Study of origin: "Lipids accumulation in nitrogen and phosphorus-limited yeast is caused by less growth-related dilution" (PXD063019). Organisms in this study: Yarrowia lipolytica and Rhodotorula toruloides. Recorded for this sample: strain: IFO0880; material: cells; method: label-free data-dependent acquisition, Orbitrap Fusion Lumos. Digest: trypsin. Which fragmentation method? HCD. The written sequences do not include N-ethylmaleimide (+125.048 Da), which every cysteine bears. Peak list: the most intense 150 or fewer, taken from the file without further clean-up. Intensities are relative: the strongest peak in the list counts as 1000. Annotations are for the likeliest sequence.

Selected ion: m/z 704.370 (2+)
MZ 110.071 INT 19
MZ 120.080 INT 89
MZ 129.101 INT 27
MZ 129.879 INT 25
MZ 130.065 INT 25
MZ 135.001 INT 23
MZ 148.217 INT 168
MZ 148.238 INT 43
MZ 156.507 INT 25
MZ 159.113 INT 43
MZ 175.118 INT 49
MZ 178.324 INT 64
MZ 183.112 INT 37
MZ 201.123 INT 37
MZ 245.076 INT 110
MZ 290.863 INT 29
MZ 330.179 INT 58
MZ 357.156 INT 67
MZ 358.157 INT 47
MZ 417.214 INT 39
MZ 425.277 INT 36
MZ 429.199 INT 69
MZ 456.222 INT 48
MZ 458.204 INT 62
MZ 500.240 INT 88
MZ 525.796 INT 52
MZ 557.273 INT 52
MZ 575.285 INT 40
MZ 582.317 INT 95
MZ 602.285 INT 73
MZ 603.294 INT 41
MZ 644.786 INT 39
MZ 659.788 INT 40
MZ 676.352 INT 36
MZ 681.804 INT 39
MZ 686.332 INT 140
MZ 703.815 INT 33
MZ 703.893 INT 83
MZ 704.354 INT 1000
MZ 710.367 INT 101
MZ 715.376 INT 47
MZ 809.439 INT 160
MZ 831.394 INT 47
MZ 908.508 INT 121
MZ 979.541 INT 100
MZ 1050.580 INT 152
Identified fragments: 175.12 y1, 582.32 y5, 710.37 y6, 809.44 y7, 908.51 y8, 979.54 y9, 1050.58 y10, 525.80 y10 2+, 245.08 b2, 429.20 b4, 500.24 b5, 110.07 imm H
Sequence: DEIAAVVQAHQAR [99%]
Calculated monoisotopic mass: 1406.7266 Da
Backbone bonds with an ion: 8 of 12
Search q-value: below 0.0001
Protein match: Uncharacterized protein (FGENESH: predicted gene_6.268, A0A0K3CG40)
Neutral mass: 1406.725 Da
Termini: one end was not made by the enzyme